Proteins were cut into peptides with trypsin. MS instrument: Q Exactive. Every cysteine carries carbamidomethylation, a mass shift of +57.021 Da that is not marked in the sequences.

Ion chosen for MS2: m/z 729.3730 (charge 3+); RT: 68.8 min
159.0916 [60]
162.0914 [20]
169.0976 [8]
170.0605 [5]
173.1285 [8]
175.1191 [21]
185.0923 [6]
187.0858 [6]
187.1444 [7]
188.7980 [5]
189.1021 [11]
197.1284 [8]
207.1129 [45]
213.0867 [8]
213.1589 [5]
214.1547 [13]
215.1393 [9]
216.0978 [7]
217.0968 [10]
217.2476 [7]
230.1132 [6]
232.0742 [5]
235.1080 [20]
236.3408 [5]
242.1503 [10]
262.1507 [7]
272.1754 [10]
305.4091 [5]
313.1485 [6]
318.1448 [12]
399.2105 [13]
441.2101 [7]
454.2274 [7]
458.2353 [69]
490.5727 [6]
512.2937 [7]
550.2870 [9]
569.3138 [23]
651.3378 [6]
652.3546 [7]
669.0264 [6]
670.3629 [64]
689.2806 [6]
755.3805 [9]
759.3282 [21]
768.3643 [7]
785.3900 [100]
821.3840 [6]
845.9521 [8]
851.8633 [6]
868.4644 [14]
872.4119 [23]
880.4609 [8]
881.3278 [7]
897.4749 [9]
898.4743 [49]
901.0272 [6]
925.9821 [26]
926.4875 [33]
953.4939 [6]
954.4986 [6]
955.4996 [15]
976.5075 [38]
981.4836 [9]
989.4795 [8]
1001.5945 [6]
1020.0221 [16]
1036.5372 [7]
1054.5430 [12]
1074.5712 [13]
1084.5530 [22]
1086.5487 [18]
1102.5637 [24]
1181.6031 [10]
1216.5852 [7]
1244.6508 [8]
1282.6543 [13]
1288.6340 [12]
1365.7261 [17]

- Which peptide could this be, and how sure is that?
  FSTGGTNRPAIWIDTGIHSR (confidence 0.99)

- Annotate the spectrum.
  159.0916: immonium W, 169.0976: int PA, 175.1191: y1, 207.1129: a2, 216.0978: int TN, 217.0968: b2-H2O, 235.1080: b2, 262.1507: y2, 318.1448: b3-H2O, 399.2105: y3, 512.2937: y4, 569.3138: y5, 651.3378: y18+++, 652.3546: y6-H2O, 670.3629: y6, 768.3643: y7-NH3, 785.3900: y7, 821.3840: b8, 880.4609: y8-H2O, 897.4749: y16++, 898.4743: y8, 925.9821: y17++, 926.4875: y17++ M+1, 976.5075: y18++, 989.4795: b10, 1020.0221: y19++, 1074.5712: a11, 1084.5530: y9, 1102.5637: b11, 1288.6340: b12, 1365.7261: y12